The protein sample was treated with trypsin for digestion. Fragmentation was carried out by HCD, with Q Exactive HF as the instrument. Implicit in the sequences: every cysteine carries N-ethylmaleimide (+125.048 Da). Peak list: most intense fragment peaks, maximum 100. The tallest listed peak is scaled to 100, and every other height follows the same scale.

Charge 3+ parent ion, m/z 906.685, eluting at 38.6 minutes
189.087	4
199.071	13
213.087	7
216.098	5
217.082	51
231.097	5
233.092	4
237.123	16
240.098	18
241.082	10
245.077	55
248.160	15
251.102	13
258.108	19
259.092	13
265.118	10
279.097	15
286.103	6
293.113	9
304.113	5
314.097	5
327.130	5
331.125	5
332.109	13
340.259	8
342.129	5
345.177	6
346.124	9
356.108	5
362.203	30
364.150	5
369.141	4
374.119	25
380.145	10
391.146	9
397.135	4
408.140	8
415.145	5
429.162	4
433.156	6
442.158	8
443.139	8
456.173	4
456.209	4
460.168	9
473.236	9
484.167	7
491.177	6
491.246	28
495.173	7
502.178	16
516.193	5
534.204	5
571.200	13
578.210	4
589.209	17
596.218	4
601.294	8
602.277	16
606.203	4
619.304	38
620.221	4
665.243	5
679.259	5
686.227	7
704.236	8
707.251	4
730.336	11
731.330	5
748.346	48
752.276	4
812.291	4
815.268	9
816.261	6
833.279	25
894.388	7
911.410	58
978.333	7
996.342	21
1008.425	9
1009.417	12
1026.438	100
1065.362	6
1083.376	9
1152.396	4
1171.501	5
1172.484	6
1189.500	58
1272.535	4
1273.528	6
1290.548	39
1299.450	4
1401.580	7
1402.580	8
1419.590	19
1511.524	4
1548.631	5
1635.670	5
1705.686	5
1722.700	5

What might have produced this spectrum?
DEEQSDEYSSEETYDYEQENTK
Match confidence: 99%
Alternative assignments: none

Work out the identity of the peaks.
  213.09 int ET-H2O
  216.10 int QS
  217.08 a2
  231.10 int ET
  233.09 int YS-H2O
  237.12 y4-H2O++
  240.10 int EQ-H2O
  241.08 int EE-H2O
  245.08 b2
  248.16 y2
  251.10 int YS
  258.11 int EQ
  259.09 int EE
  265.12 int TY
  279.10 int YD
  286.10 int SSE-H2O
  293.11 int EY
  304.11 int SSE
  314.10 int SDE-H2O
  331.13 int QSD
  332.11 int SDE
  345.18 y3-NH3
  346.12 a3
  356.11 b3-H2O
  362.20 y3
  374.12 b3
  380.15 int EYS
  408.14 int DEY
  433.16 int SSEE
  442.16 int YDY
  456.21 y7++
  460.17 int EQSD
  473.24 y4-H2O
  484.17 b4-H2O
  491.25 y4
  495.17 int SDEY
  502.18 b4
  571.20 b5-H2O
  589.21 b5
  601.29 y5-H2O
  602.28 y5-NH3
  619.30 y5
  686.23 b6-H2O
  704.24 b6
  730.34 y6-H2O
  748.35 y6
  815.27 b7-H2O
  816.26 b7-NH3
  833.28 b7
  894.39 y7-NH3
  911.41 y7
  978.33 b8-H2O
  996.34 b8
  1008.43 y8-H2O
  1009.42 y8-NH3
  1026.44 y8
  1065.36 b9-H2O
  1083.38 b9
  1152.40 b10-H2O
  1172.48 y9-NH3
  1189.50 y9
  1272.54 y10-H2O
  1273.53 y10-NH3
  1290.55 y10
  1299.45 b11
  1401.58 y11-H2O
  1402.58 y11-H2O iso1
  1419.59 y11
  1511.52 b13-H2O
  1548.63 y12
  1635.67 y13
  1722.70 y14

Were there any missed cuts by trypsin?
Zero missed sites.

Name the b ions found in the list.
b2, b3, b4, b5, b6, b7, b8, b9 and b11.

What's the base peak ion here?
m/z 1026.438 represents y8, namely the last 8 residues (DYEQENTK), charge 1+.

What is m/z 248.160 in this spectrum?
The ion at m/z 248.160 is y2, corresponding to the last 2 residues (TK), charge 1+.